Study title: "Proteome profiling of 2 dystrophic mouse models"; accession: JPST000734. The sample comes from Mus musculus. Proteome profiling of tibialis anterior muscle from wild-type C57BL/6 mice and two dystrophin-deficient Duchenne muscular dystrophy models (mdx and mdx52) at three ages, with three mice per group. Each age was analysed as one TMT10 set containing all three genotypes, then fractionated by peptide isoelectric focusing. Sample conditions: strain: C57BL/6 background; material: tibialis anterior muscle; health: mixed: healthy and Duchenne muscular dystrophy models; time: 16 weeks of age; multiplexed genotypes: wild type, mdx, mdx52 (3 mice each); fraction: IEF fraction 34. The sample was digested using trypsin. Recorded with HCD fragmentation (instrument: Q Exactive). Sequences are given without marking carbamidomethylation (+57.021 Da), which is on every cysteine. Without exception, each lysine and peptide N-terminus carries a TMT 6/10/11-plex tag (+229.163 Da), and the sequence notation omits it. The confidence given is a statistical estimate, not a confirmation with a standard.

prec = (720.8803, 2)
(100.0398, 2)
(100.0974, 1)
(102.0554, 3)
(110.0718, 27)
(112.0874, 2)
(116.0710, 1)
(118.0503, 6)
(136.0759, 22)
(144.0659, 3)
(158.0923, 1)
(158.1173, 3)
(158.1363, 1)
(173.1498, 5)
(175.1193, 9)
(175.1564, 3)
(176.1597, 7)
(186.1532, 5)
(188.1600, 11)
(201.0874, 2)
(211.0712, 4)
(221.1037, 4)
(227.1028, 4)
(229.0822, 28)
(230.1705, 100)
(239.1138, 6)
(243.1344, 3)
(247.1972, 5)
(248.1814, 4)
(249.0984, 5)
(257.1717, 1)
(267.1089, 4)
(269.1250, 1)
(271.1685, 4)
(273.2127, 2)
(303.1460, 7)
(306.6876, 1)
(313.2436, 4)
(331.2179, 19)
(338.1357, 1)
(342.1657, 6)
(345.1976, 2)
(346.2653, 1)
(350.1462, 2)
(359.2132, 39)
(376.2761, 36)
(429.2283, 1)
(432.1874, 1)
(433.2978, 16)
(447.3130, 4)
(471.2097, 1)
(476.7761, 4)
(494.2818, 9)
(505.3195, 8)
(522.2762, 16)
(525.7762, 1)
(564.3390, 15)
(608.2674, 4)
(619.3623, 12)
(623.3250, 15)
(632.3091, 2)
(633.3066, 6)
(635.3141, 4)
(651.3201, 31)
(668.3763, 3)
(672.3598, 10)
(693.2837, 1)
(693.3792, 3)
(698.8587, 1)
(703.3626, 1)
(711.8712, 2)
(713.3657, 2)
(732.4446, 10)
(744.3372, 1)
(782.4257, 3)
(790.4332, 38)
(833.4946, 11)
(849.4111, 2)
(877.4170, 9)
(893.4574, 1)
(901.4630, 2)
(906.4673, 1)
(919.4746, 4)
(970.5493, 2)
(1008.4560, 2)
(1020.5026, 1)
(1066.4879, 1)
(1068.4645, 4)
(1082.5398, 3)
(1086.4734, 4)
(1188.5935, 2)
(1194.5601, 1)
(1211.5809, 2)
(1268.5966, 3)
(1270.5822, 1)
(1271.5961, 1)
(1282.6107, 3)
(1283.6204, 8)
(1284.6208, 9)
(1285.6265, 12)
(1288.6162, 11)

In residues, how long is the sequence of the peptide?
It has 8 residues.

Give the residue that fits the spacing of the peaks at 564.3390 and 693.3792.
Here the gap is 129.0402, a match for glutamate (E) with its residue mass of 129.0426.

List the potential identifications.
EYEPEMGK (99%)

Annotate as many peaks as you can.
102.0554 imm E
136.0759 imm Y
230.1705 tag ion
331.2179 a1
359.2132 b1
376.2761 y1
433.2978 y2
494.2818 a2
522.2762 b2
564.3390 y3
623.3250 a3
633.3066 b3-H2O
651.3201 b3
693.3792 y4
711.8712 p-H2O++
790.4332 y5
877.4170 b5
901.4630 y6-H2O
919.4746 y6
1008.4560 b6
1082.5398 y7

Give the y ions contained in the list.
y1, y2, y3, y4, y5, y6 and y7.

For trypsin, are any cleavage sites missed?
There are none.

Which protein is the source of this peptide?
Sarcoplasmic/endoplasmic reticulum calcium ATPase 1 (Atp2a1, Q8R429), residues 121 to 128; it is shared, with other genes numbering 2.

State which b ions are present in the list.
b1, b2, b3, b5 and b6.